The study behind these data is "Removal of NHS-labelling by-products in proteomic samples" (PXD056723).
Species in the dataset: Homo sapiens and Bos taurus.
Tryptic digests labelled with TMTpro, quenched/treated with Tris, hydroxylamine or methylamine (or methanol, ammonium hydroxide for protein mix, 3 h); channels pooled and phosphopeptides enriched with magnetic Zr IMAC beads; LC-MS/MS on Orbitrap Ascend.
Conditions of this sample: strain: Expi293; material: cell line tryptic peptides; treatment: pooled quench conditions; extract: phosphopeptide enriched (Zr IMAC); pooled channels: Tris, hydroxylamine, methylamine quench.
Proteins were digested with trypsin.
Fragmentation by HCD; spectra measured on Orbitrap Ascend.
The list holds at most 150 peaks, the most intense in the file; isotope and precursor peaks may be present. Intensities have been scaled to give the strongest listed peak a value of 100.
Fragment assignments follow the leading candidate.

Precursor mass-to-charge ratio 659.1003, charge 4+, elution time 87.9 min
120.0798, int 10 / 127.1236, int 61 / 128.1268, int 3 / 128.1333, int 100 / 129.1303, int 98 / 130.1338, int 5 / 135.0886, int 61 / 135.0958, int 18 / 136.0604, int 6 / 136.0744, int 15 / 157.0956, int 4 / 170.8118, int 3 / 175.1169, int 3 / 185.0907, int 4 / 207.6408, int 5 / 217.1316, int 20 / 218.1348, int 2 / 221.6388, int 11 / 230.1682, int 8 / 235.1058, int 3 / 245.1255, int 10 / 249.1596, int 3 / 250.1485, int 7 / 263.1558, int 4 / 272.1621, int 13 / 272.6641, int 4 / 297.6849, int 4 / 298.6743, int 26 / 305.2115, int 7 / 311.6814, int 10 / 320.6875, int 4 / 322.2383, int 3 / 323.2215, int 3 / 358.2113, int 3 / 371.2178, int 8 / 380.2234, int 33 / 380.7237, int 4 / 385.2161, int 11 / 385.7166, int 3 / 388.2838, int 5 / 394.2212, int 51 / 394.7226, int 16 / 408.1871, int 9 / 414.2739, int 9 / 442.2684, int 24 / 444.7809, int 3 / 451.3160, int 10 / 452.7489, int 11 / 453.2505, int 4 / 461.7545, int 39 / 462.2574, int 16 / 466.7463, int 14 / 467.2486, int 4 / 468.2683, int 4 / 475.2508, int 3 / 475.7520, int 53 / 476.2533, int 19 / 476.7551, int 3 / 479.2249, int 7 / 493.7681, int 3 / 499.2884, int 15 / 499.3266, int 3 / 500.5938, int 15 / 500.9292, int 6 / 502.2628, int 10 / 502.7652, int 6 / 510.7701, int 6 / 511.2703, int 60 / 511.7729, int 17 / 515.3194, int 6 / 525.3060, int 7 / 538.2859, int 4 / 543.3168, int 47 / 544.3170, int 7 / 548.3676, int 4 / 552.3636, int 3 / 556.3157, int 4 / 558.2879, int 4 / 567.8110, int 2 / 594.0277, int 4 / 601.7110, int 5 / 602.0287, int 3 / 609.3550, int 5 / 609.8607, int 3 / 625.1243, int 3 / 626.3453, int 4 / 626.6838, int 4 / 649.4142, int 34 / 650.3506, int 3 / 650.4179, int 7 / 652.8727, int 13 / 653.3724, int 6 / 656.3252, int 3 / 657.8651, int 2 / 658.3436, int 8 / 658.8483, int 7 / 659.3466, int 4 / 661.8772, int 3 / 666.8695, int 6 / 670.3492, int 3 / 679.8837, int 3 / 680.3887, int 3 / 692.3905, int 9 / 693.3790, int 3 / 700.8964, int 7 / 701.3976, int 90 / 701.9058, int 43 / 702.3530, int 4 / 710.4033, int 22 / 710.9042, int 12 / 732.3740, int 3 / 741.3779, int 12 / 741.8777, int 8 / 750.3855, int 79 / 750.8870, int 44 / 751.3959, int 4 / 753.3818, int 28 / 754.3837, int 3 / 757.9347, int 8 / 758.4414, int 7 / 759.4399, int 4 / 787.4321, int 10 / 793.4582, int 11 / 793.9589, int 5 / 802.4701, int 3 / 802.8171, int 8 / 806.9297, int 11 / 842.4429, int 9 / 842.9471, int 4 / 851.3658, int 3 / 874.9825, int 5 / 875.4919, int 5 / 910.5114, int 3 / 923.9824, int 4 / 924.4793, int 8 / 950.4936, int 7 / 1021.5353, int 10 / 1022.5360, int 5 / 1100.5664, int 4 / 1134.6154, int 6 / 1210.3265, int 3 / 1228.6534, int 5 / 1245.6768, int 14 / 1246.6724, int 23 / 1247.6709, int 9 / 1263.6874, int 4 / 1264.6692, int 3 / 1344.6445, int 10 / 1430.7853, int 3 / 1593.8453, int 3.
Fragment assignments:
451.3160,y1+
552.3636,y2+
649.4142,y3+
493.7681,y5++
558.2879,y6++
1228.6534,y7+
750.3855,y10++
500.5938,y10+++
806.9297,y11++
538.2859,y11+++
842.4429,y12++
923.9824,y13++
442.2684,b1+
221.6388,b1++
543.3168,b2+
272.1621,b2++
320.6875,b3++
787.4321,b4+
394.2212,b4++
950.4936,b5+
475.7520,b5++
1021.5353,b6+
511.2703,b6++
1134.6154,b7+
567.8110,b7++
444.7809,y5-H3PO4++
609.3550,y8-H3PO4++
652.8727,y9-H3PO4++
701.3976,y10-H3PO4++
741.3779,y10-H2O++
757.9347,y11-H3PO4++
793.4582,y12-H3PO4++
874.9825,y13-H3PO4++
525.3060,b2-H2O+
263.1558,b2-H2O++
311.6814,b3-H2O++
385.2161,b4-H2O++
466.7463,b5-H2O++
502.2628,b6-H2O++
414.2739,a1+
515.3194,a2+
759.4399,a4+
157.0956,PS-CO internal
185.0907,PS internal
217.1316,PF-CO internal
235.1058,YA internal
245.1255,PF internal
408.1871,PFY internal
479.2249,PFYA internal
670.3492,PSSLER internal
120.0798,immonium F
136.0744,immonium Y
305.2115,cleaved tag
127.1236,reporter ion
128.1268,reporter ion
128.1333,reporter ion
129.1303,reporter ion
130.1338,reporter ion
218.1348,PF-CO internal iso1
272.6641,b2++ iso1
385.7166,b4-H2O++ iso1
394.7226,b4++ iso1
467.2486,b5-H2O++ iso1
476.2533,b5++ iso1
476.7551,b5++ iso2
500.9292,y10+++ iso1
502.7652,b6-H2O++ iso1
511.7729,b6++ iso1
544.3170,b2+ iso1
609.8607,y8-H3PO4++ iso1
650.4179,y3+ iso1
653.3724,y9-H3PO4++ iso1
701.9058,y10-H3PO4++ iso1
741.8777,y10-H2O++ iso1
750.8870,y10++ iso1
758.4414,y11-H3PO4++ iso1
793.9589,y12-H3PO4++ iso1
842.9471,y12++ iso1
875.4919,y13-H3PO4++ iso1
924.4793,y13++ iso1
1022.5360,b6+ iso1
Proposed sequence: [TMTpro]-HTPFYALPSSLERT[Phospho]PTK[TMTpro], 98%
Modified residues: a TMTpro tag on the N-terminus, phosphorylation on T14 and a TMTpro tag on K17
Theoretical neutral mass: 2632.3911 Da
Share of listed intensity explained: 70%
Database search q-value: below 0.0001
Protein's organism: Homo sapiens
Residues the ladder does not order: P8-S10, R13-T14